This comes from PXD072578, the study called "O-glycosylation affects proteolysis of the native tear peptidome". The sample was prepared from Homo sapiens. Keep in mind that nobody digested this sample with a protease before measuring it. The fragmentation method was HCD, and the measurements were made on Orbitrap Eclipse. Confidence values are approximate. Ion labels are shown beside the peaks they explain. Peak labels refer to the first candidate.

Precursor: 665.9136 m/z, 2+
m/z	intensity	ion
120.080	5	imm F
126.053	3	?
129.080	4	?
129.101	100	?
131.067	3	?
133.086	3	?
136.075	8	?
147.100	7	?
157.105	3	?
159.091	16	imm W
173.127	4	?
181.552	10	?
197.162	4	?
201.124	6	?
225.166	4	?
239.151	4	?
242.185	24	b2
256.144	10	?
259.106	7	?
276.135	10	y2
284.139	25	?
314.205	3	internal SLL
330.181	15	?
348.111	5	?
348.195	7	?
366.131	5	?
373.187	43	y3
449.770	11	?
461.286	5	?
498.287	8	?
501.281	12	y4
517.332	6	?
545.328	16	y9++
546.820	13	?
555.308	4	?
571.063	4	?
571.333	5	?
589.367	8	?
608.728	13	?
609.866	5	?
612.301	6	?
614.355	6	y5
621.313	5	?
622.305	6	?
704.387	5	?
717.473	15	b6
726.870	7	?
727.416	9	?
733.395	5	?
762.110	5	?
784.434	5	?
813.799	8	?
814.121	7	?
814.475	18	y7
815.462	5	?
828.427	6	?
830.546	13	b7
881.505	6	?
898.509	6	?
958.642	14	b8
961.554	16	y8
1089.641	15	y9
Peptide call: LKKFSLLKPWA (very high)
Mods: none
Precursor mass error: -3.5 ppm
Matched intensity: 36%
Cleavages seen: 7 of 10
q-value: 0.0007
Protein match: Extracellular glycoprotein lacritin (LACRT, Q9GZZ8)
Residues whose order the peaks leave open: L1-K2, S5-L6, W10-A11